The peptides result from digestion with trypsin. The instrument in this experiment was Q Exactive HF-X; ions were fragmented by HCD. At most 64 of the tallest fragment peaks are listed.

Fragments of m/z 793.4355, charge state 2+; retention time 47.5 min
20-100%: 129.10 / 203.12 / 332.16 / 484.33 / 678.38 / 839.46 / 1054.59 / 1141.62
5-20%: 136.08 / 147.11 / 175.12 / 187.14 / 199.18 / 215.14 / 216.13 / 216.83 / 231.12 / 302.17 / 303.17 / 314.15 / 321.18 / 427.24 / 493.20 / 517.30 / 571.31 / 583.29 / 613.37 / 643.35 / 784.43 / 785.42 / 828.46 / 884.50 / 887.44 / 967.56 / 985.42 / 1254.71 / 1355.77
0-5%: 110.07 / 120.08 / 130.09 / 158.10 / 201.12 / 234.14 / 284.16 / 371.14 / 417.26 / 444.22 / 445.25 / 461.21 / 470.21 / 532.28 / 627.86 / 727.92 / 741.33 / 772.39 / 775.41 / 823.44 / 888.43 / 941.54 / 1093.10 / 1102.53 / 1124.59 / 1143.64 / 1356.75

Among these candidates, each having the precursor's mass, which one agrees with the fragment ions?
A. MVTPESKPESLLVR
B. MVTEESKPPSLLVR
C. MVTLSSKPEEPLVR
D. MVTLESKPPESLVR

Option C.

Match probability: 99%
Identified fragments:
175.12: y1
187.14: internal TL-CO
201.12: internal VT
203.12: a2
215.14: internal TL
216.13: internal SK
231.12: b2
284.16: internal TLS-H2O
302.17: internal TLS
303.17: internal SSK
314.15: b3-H2O
332.16: b3
417.26: a4
427.24: b4-H2O
445.25: b4
484.33: y4
532.28: b5
571.31: y10++
613.37: y5
627.86: y11++
678.38: y12++
727.92: y13++
784.43: precursor-H2O++
839.46: y7
967.56: y8
1054.59: y9
1102.53: b10
1124.59: y10-NH3
1141.62: y10
1254.71: y11
1355.77: y12